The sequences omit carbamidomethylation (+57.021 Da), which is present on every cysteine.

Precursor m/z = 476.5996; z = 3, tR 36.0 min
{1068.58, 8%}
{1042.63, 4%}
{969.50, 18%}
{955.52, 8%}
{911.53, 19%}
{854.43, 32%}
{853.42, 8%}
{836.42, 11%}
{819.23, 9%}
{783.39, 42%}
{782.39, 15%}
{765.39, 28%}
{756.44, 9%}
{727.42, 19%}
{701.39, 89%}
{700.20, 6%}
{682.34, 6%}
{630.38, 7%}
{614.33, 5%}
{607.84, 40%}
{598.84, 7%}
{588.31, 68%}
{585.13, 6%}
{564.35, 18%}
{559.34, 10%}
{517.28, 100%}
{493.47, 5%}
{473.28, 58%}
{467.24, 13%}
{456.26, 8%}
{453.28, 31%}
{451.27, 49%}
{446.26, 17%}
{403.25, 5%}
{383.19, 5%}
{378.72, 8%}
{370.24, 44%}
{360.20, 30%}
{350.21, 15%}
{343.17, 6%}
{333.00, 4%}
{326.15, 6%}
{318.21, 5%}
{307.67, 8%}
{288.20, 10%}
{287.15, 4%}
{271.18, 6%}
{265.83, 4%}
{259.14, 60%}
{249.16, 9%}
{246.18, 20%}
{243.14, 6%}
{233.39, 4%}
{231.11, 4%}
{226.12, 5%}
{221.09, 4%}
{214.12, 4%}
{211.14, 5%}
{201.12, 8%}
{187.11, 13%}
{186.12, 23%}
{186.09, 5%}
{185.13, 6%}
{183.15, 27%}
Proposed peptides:
* NVGRLEEALAEVK	good
PTMs: none
Elemental formula: C61H106N18O21
Calculated mass: 1426.7780 Da
Mass error: -0.7 ppm
Backbone bonds with an ion: 5 of 12
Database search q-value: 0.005
From protein: 3-dehydrosphinganine reductase (CTHT_0022810, G0S4H2)
Protein positions: 47-59
Taxon: Chaetomium thermophilum
Precursor neutral mass: 1426.777 Da
Stretches of unproven order: N1-V2, G3-E7, A10-E11, V12-K13
Assigned peaks:
y11^2	607.84
a2	186.12
y2	246.18
y4	446.26
y5	559.34
y6	630.38
y11-18^2	598.84
a3	243.14
b2	214.12
Another precursor seems to contribute: KAAVM(+15.99)PLLDLGQR, 3+, precursor 476.61. Ions: b3 271.18, y3 360.20, b4 370.24, y4 473.28, b5 517.28, y5 588.31, b6 614.33, y6 701.39, b7 727.42, y8 911.53, b9 955.52

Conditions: Origin (species): Thermochaetoides thermophila. Sample conditions: material: purified mitochondrial complex I. Enzyme used for proteolysis: trypsin. Fragmentation: HCD; instrument: Orbitrap Fusion Lumos.